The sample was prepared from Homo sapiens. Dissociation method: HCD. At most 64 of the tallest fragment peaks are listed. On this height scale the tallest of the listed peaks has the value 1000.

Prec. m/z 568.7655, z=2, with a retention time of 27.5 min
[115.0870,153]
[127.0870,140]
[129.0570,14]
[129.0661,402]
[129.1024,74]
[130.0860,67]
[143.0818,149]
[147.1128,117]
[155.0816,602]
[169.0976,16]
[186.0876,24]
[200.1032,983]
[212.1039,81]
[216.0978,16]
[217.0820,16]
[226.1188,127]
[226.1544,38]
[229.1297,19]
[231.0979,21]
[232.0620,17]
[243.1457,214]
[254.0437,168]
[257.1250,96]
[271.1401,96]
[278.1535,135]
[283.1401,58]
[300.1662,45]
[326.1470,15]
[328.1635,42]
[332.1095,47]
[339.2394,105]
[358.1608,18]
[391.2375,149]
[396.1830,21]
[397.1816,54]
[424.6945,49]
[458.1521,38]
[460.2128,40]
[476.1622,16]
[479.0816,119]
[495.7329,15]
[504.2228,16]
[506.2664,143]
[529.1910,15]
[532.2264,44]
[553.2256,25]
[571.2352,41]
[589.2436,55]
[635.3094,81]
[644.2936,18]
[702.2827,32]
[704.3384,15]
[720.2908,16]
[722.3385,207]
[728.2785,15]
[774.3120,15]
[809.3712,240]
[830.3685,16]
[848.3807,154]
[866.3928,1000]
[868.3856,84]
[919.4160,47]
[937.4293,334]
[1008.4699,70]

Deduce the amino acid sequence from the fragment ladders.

The precursor appears at m/z 568.7655 with charge 2+; its neutral mass is 1135.516 Da.

The y ions, taken from the C-terminus, build up from water plus a proton (19.018):
y1 147.1128: +128.0950 = K
y2 278.1535: +131.0407 = M
y3 391.2375: +113.0840 = L/I
y4 506.2664: +115.0289 = D
y5 635.3094: +129.0430 = E
y6 722.3385: +87.0291 = S
y7 809.3712: +87.0327 = S
y8 866.3928: +57.0216 = G
y9 937.4293: +71.0365 = A
y10 1008.4699: +71.0406 = A
The last y ion falls 128.05 short of MH+, which corresponds to a gap, perhaps Q, or A + G

Reading the b ions from the N-terminus, with a proton (1.007) as the start:
b? 129.0661: +128.0588 = a gap, perhaps Q, or A + G
b? 200.1032: +71.0371 = A
b? 271.1401: +71.0369 = A
b? 328.1635: +57.0234 = G

These steps get as far as [128.0588 Da]AAGSSEDLMK, leaving the gaps open. I and L are not distinguished.

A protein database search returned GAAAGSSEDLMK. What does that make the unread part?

- GA: calculated 128.059, observed 128.0588
The whole peptide comes to 1135.518 Da, against 1135.516 measured.

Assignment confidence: almost certain
Fragment matches:
y1: 147.1128
y2: 278.1535
y3: 391.2375
y4: 506.2664
y5: 635.3094
y6: 722.3385
y7: 809.3712
y8: 866.3928
y9: 937.4293
y10: 1008.4699
b2: 129.0661
b3: 200.1032
b4: 271.1401
b5: 328.1635
y1-H2O: 129.1024
y1-NH3: 130.0860
y7-H2O(2+): 396.1830
y8-H2O: 848.3807
y8-H2O(2+): 424.6945
y9-H2O: 919.4160
y9-H2O(2+): 460.2128
y10-H2O(2+): 495.7329
b6-H2O: 397.1816
b9-H2O: 728.2785
a4: 243.1457
a5: 300.1662
internal AA-CO: 115.0870
internal AA: 143.0818
internal AGS: 216.0978
internal SE: 217.0820
internal SED: 332.1095
internal EDL: 358.1608